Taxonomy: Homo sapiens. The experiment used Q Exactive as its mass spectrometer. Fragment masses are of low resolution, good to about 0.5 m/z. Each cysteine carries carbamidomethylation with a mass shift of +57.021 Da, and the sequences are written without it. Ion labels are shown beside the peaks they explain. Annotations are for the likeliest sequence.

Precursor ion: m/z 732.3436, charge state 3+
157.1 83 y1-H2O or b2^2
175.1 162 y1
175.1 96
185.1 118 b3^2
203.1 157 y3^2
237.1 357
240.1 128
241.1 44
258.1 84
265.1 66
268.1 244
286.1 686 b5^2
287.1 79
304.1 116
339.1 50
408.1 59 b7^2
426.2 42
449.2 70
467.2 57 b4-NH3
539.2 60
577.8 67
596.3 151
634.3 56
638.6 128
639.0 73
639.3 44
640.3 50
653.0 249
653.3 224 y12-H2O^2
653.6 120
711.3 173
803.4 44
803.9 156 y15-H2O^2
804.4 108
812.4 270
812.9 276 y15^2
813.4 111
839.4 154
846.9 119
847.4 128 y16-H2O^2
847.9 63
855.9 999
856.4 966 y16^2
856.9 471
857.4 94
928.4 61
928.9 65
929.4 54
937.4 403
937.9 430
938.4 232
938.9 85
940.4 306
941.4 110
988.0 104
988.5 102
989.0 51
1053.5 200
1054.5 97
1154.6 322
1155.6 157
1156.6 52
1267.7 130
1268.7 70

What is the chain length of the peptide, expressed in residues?
20 residues.

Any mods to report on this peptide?
Yes, the peptide has acetylation on the N-terminus.

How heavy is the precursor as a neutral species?
It comes to 2194.009 Da, via (m/z − 1.00728) × 3.

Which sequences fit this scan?
[Acetyl]-RLGDSMLGGVLDNAHPDDDR (good)

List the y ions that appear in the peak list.
y1, y3, y15 and y16.

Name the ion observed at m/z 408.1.
For m/z 408.1, the assignment is b7^2: the first 7 residues (RLGDSML), charge 2+.

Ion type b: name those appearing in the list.
b3, b5 and b7.